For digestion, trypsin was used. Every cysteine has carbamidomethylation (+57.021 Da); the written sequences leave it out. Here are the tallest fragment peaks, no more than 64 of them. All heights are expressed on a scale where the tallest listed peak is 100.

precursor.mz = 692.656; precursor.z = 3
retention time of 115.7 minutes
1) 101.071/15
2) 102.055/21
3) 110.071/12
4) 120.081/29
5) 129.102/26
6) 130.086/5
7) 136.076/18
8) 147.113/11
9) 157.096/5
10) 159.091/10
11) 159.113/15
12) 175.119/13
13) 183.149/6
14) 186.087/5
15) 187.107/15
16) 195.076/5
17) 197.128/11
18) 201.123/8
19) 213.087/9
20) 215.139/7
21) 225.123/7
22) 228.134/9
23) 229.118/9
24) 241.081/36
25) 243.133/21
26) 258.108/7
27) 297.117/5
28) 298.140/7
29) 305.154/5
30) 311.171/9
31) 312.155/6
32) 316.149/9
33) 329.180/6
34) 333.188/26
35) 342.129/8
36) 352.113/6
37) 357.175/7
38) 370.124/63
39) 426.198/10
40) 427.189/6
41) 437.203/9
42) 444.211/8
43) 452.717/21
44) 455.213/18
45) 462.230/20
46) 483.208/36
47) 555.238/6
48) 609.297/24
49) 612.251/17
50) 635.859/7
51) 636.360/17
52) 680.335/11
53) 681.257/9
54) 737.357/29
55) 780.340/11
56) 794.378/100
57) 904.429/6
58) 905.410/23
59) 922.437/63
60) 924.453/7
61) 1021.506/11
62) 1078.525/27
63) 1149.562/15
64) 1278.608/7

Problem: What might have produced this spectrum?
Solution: (pyro)-QEELESVEAGVQGGAFEGTR [near certain]

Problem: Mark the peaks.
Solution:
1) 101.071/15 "Imm-Q"
2) 102.055/21 "Imm-E"
3) 110.071/12 "?"
4) 120.081/29 "Imm-F"
5) 129.102/26 "internal GV-CO"
6) 130.086/5 "?"
7) 136.076/18 "?"
8) 147.113/11 "?"
9) 157.096/5 "internal GV"
10) 159.091/10 "?"
11) 159.113/15 "internal SV-CO"
12) 175.119/13 "y1"
13) 183.149/6 "?"
14) 186.087/5 "internal QG"
15) 187.107/15 "internal SV"
16) 195.076/5 "?"
17) 197.128/11 "?"
18) 201.123/8 "internal VE-CO"
19) 213.087/9 "a2"
20) 215.139/7 "internal EL-CO"
21) 225.123/7 "internal EL-H2O"
22) 228.134/9 "internal VQ"
23) 229.118/9 "internal VE"
24) 241.081/36 "b2"
25) 243.133/21 "internal EL"
26) 258.108/7 "internal EAG"
27) 297.117/5 "?"
28) 298.140/7 "internal ESV-H2O"
29) 305.154/5 "y5(2+)"
30) 311.171/9 "?"
31) 312.155/6 "?"
32) 316.149/9 "internal ESV"
33) 329.180/6 "?"
34) 333.188/26 "y3"
35) 342.129/8 "a3"
36) 352.113/6 "b3-H2O"
37) 357.175/7 "internal VEAG"
38) 370.124/63 "b3"
39) 426.198/10 "?"
40) 427.189/6 "?"
41) 437.203/9 "?"
42) 444.211/8 "?"
43) 452.717/21 "y9-H2O(2+)"
44) 455.213/18 "a4"
45) 462.230/20 "y4"
46) 483.208/36 "b4"
47) 555.238/6 "?"
48) 609.297/24 "y5"
49) 612.251/17 "b5"
50) 635.859/7 "?"
51) 636.360/17 "?"
52) 680.335/11 "y6"
53) 681.257/9 "?"
54) 737.357/29 "y7"
55) 780.340/11 "b7-H2O"
56) 794.378/100 "y8"
57) 904.429/6 "y9-H2O"
58) 905.410/23 "y9-NH3"
59) 922.437/63 "y9"
60) 924.453/7 "?"
61) 1021.506/11 "y10"
62) 1078.525/27 "y11"
63) 1149.562/15 "y12"
64) 1278.608/7 "y13"